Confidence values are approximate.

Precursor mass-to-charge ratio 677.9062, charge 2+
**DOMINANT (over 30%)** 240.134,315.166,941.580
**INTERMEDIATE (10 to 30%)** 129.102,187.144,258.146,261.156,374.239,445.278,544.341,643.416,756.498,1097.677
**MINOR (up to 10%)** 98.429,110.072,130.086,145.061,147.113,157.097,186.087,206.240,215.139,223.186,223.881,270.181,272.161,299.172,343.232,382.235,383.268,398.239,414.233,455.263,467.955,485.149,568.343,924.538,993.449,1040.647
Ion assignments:
| m/z | ion |
|---|---|
| 147.113 | y1 +K |
| 261.156 | y2 +N |
| 374.239 | y3 +L |
| 445.278 | y4 +A |
| 544.341 | y5 +V |
| 643.416 | y6 +V |
| 756.498 | y7 +I |
| 941.580 | y9 +GQ |
| 1040.647 | y10 +V |
| 1097.677 | y11 +G |
| 145.061 | b1 +(carb)-T |
| 258.146 | b2 +L |
| 315.166 | b3 +G |
| 414.233 | b4 +V |
| 129.102 | y1-H2O |
| 130.086 | y1-NH3 |
| 240.134 | b2-H2O |
| 157.097 | internal GV |
| 186.087 | internal GQ |
| 270.181 | internal LGV |
| 299.172 | internal GQI |
| 383.268 | internal IVVA |
| 398.239 | internal VGQI |
Ranking:
* (carb)-TLGVGQIVVALNK	0.90
Mods: carbamylation on the N-terminus
Chemical formula: C60H107N17O18
Matched intensity: 88%
Cleavages seen: 11 of 12
From protein: Elongation factor 1-alpha (ef1a, A0A060HQ54)
Location: 144-156
Precursor neutral mass: 1353.798 Da

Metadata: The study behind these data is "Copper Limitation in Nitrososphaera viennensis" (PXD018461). Organism of origin: Nitrososphaera viennensis EN76. Proteolysis was carried out with trypsin. Mass spectrometer used: Q Exactive Plus. Fragment m/z values are singly charged equivalents where a charge could be assigned, and as recorded otherwise.